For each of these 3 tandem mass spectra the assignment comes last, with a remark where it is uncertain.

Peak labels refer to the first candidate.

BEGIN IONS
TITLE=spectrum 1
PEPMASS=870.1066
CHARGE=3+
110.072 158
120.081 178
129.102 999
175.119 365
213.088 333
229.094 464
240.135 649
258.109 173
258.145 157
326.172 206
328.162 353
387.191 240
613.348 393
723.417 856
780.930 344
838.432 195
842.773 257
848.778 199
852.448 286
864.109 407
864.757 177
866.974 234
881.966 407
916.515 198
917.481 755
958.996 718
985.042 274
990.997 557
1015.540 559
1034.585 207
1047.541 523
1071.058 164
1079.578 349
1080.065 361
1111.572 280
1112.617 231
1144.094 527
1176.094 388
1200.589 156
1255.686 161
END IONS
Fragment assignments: 175.12 (y1), 723.42 (y13^2), 780.93 (y14^2), 881.97 (y16^2), 917.48 (y17^2), 991.00 (y18^2), 1047.54 (y19^2), 1111.57 (y20^2), 1176.09 (y21^2), 258.15 (b2), 387.19 (b3), 959.00 (y18-CH4SO^2), 1015.54 (y19-CH4SO^2), 1079.58 (y20-CH4SO^2), 1144.09 (y21-CH4SO^2), 240.14 (b2-H2O), 848.78 (p-CH4SO^3), 864.11 (p-H2O^3), 258.11 (int EQ), 120.08 (immonium F)
ID: EKEQLM(ox)ASDDFGRDLASVQALLR, very likely, 90%
Theoretical neutral mass: 2607.2963 Da
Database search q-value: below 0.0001
Protein match: Spectrin alpha chain, non-erythrocytic 1 (SPTAN1, Q13813)
Measured neutral mass: 2607.298 Da

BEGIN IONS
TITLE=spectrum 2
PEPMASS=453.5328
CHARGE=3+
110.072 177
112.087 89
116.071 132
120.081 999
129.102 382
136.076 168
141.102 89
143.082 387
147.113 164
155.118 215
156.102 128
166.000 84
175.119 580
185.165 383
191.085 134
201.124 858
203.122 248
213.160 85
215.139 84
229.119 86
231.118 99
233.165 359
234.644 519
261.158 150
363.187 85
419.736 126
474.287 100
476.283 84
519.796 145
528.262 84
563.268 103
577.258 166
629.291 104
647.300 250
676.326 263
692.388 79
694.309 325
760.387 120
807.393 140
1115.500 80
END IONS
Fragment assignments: 175.12 (y1), 474.29 (y4), 692.39 (y6), 191.09 (a2), 112.09 (immonium R-NH3), 120.08 (immonium F)
ID: SMGM(ox)EDAFNKGR, likely, 65% or SM(ox)GMEDAFNKGR, long shot, 25%
The doubt is over which residue is modified.
Protein match: Plasminogen activator inhibitor 2 (SERPINB2, P05120)
Measured neutral mass: 1357.577 Da

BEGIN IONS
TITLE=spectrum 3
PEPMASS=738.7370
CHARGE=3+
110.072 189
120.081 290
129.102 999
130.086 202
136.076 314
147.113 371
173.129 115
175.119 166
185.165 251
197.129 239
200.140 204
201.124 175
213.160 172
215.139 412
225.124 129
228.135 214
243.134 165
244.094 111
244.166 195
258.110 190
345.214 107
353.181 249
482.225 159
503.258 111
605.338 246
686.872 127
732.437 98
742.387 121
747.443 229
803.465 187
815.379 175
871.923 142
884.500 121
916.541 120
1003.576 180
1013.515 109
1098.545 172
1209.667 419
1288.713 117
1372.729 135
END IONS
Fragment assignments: 147.11 (y1), 803.47 (y8), 916.54 (y9), 1003.58 (y10), 1288.71 (y13), 200.14 (b2), 1098.55 (b11), 129.10 (y1-H2O), 130.09 (y1-NH3), 201.12 (y2-NH3), 244.09 (int DGA)
ID: AKLDGAQLEGDLSLADKAVTAK, very likely, 90%
Theoretical neutral mass: 2213.1903 Da
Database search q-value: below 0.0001
Protein match: Protein AHNAK2 (AHNAK2, Q8IVF2)
Measured neutral mass: 2213.189 Da

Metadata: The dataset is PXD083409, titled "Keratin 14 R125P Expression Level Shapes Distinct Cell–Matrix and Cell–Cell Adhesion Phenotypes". organism=Homo sapiens. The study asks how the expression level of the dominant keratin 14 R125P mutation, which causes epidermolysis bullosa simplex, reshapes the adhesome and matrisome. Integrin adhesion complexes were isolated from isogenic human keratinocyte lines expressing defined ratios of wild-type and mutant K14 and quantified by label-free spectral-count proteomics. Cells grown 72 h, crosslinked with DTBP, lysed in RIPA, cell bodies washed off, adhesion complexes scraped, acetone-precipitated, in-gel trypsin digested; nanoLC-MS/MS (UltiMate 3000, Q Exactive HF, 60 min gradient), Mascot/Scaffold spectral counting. Enzyme: trypsin. The spectra were recorded on Q Exactive HF.